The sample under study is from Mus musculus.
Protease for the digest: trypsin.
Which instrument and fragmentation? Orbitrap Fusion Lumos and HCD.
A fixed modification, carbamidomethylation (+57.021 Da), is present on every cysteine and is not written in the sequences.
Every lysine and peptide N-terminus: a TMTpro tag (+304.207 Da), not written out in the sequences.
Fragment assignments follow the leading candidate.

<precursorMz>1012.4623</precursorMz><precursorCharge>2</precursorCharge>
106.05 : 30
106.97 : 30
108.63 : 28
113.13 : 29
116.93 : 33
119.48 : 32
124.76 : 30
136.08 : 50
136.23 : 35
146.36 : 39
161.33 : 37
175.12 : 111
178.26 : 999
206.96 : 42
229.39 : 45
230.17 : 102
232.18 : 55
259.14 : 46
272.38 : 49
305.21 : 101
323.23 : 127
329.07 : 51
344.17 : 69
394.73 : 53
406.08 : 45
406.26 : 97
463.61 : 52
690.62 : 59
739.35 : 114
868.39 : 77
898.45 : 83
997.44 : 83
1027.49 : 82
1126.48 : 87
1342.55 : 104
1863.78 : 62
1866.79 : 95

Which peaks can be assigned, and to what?
136.08: Imm-Y, 175.12: y1, 305.21: whole tag, 344.17: y2-NH3, 406.26: b1, 739.35: y5, 868.39: y6, 898.45: b5, 997.44: y7, 1027.49: b6, 1126.48: y8, 1342.55: y10

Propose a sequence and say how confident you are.
- TFESEEEETNYWR - firm, 99%

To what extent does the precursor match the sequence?
Error in ppm: -1.5 (calculated m/z 1012.4639).

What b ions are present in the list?
b1, b5 and b6.

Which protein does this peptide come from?
Nuclear distribution protein nudE homolog 1 (Nde1, Q9CZA6), residues 7 to 19.